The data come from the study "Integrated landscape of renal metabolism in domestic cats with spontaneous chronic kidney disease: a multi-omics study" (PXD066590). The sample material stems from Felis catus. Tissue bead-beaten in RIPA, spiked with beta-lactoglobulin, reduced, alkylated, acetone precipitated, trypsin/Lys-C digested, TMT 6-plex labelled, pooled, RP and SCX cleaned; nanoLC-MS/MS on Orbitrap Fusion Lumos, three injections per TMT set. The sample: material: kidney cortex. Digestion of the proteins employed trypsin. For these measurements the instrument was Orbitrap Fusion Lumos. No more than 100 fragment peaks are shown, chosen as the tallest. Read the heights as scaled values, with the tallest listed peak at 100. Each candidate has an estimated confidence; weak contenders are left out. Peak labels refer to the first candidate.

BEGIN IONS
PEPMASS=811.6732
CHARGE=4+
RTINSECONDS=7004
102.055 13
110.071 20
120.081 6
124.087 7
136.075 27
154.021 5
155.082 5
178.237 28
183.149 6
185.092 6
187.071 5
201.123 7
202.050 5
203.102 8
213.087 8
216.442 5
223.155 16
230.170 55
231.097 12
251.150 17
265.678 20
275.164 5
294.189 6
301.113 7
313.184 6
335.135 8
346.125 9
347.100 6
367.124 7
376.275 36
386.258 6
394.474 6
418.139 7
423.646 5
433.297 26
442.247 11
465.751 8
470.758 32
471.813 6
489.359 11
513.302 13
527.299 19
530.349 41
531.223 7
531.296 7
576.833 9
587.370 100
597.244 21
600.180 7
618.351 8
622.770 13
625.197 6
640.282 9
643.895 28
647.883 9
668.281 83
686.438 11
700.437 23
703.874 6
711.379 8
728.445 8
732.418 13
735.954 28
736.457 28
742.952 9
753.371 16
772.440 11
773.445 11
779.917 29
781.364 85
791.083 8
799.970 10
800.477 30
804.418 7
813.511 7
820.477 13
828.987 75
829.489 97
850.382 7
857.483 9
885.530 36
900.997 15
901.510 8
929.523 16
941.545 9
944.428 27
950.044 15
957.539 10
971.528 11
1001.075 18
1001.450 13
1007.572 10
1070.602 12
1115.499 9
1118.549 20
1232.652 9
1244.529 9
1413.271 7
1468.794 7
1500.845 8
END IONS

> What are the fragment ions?
  102.06 imm E
  110.07 imm H
  136.08 imm Y
  155.08 internal GP
  187.07 internal GE
  203.10 internal ET-28
  213.09 internal ET-18
  223.16 a2
  230.17 intact tag
  231.10 internal ET
  251.15 b2
  265.68 y3^2
  294.19 y4^2
  301.11 internal GNE
  335.14 internal YGN
  347.10 internal DC(cam)A
  376.28 y1
  418.14 internal DC(cam)AA
  433.30 y2
  530.35 y3
  587.37 y4
  597.24 b5
  622.77 b11^2
  640.28 a6
  643.90 y8^2
  668.28 b6
  686.44 y5
  700.44 y9^2
  735.95 y10^2
  736.46 y10^2 iso1
  753.37 a7
  781.36 b7
  800.48 y6
  820.48 y12-17^2
  828.99 y12^2
  829.49 y12^2 iso1
  885.53 y13^2
  929.52 y7
  941.55 y14-17^2
  944.43 b8
  950.04 y14^2
  1001.45 b9
  1115.50 b10
  1244.53 b11

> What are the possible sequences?
HIDC(cam)AAIYGNETEIGEALK(tmt)ENVGPGK(tmt)
Conf.: 0.99
Next best: none

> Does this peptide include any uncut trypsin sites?
Missed cleavage count: 1; located after K19.